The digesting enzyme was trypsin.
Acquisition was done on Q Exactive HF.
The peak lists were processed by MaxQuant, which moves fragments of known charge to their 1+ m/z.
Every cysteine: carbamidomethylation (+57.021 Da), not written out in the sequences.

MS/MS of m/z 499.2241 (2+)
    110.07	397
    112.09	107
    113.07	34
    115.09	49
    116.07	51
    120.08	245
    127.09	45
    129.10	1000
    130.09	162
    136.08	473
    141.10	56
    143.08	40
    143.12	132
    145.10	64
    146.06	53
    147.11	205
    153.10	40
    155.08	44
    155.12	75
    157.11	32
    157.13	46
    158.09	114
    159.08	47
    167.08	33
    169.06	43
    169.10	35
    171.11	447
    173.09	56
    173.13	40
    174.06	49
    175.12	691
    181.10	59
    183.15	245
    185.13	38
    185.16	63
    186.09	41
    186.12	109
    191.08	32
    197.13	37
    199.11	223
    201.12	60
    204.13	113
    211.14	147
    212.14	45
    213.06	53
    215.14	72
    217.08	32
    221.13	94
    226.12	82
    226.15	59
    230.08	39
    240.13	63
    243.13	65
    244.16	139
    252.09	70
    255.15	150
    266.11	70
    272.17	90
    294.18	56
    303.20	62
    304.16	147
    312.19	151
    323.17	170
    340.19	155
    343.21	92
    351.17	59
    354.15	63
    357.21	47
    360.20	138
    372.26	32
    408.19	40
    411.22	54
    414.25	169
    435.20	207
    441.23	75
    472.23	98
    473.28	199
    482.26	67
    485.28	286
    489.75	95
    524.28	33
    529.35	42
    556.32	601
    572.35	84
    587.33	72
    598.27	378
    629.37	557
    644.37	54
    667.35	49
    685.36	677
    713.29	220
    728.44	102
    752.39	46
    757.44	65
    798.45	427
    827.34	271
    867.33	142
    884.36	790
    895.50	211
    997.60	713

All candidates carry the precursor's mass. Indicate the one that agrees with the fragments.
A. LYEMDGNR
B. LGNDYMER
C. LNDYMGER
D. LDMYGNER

Which one? B, LGNDYMER.

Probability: 0.99
Assignments: immonium R-NH3 at 112.09 | immonium Y at 136.08 | a2 at 143.12 | b2-H2O at 153.10 | y1-H2O at 157.11 | y1-NH3 at 158.09 | b2 at 171.11 | y1 at 175.12 | y2 at 304.16 | y3 at 435.20 | y4 at 598.27 | y5 at 713.29 | y6 at 827.34 | y7-NH3 at 867.33 | y7 at 884.36